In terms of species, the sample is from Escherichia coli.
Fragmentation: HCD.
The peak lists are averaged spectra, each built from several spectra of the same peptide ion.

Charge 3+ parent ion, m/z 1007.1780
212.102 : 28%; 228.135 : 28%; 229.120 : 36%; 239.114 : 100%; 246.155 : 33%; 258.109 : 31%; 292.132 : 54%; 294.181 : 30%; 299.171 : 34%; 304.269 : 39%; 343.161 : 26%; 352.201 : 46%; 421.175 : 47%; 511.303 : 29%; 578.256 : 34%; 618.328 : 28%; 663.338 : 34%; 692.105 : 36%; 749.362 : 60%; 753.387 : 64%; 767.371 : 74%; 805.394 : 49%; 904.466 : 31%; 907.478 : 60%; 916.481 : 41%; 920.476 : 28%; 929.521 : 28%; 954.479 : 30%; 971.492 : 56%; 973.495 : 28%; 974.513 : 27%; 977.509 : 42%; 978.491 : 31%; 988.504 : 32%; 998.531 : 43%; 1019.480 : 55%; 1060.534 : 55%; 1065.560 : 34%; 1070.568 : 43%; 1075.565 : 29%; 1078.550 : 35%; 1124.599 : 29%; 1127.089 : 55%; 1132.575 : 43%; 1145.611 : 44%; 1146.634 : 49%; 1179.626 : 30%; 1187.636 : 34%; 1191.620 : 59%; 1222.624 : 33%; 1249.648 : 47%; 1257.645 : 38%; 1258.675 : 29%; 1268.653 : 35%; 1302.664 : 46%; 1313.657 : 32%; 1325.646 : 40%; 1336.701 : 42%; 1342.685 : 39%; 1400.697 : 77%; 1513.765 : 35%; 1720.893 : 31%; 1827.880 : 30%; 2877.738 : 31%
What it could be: {"THLQDATPLTLGQ[+0.9840]EISGWVAM[+15.9949]LEHNLK": 0.99}
Species: Escherichia coli
Annotation:
- y4, 511.303
- y8, 971.492
- y9, 1070.568
- y11, 1313.657
- y12, 1400.697
- y13, 1513.765
- y20^2, 1127.089
- y26^3, 973.495
- b2, 239.114
- b3, 352.201
- b7, 767.371
- b9, 977.509
- b10, 1078.550
- b11, 1191.620
- b20^2, 1060.534
- y8-17, 954.479
- y12-64, 1336.701
- y24-18^2, 1325.646
- b5-17, 578.256
- b7-18, 749.362